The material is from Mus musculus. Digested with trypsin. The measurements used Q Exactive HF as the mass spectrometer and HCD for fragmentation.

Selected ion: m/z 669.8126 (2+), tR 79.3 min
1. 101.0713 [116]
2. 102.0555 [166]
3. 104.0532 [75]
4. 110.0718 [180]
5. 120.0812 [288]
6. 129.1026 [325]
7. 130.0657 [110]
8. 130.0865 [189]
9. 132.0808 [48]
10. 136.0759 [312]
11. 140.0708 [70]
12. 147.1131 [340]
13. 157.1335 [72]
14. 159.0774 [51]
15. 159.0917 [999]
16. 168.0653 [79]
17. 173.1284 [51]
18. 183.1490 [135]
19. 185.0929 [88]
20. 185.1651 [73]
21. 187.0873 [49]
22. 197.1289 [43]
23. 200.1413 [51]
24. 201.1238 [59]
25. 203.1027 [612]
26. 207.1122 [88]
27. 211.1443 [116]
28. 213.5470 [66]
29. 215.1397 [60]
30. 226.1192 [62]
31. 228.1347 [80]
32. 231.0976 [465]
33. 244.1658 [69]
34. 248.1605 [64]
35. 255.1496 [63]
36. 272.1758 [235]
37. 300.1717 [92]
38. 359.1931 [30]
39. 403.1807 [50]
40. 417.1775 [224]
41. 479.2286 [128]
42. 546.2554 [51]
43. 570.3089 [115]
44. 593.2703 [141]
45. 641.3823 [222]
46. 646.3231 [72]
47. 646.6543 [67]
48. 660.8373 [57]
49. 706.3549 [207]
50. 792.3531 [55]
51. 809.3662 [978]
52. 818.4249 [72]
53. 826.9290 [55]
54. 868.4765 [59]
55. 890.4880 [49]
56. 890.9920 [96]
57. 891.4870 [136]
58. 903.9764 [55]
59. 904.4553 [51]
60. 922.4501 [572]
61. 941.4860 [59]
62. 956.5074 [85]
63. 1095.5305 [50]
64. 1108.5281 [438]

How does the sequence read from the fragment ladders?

Precursor m/z 669.8126, charge 2+, neutral mass 1337.611 Da.

y-ion series, C-terminus onward, starting at 19.018 (water plus a proton):
y1 147.1131: +128.0953 = K
y2 248.1605: +101.0474 = T
y4 479.2286: +231.0681 = perhaps C + Q (order unknown)
y5 593.2703: +114.0417 = N
y6 706.3549: +113.0846 = L/I
y7 809.3662: +103.0113 = C
y8 922.4501: +113.0839 = L/I
y9 1108.5281: +186.0780 = W
From: last y ion; to: whole peptide (MH+); difference: 230.09 = perhaps E + T, or M + V (order unknown)

b series, reading in from the N-terminus, initial value a proton (1.007):
b2 231.0976: +230.0903 = perhaps E + T, or M + V (order unknown)
b3 417.1775: +186.0799 = W

Together the steps give {230.0903}WLCLN{231.0681}TK, with each open stretch written as its mass. Any L could be I.

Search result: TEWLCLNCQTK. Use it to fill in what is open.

TE accounts for the 230.0903 gap (calc. 230.090).
CQ accounts for the 231.0681 gap (calc. 231.068).
Its calculated mass is 1337.611 Da, and the precursor gives 1337.611.

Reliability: 0.99
Explained peaks: 147.1131 [y1] | 248.1605 [y2] | 479.2286 [y4] | 593.2703 [y5] | 706.3549 [y6] | 809.3662 [y7] | 922.4501 [y8] | 1108.5281 [y9] | 231.0976 [b2] | 417.1775 [b3] | 129.1026 [y1-H2O] | 130.0865 [y1-NH3] | 359.1931 [y3-NH3] | 546.2554 [y9-NH3++] | 203.1027 [a2] | 200.1413 [int. LN-CO] | 228.1347 [int. LN] | 272.1758 [int. WL-CO] | 300.1717 [int. WL] | 403.1807 [int. WLC] | 101.0713 [imm(Q)] | 102.0555 [imm(E)] | 159.0917 [imm(W)]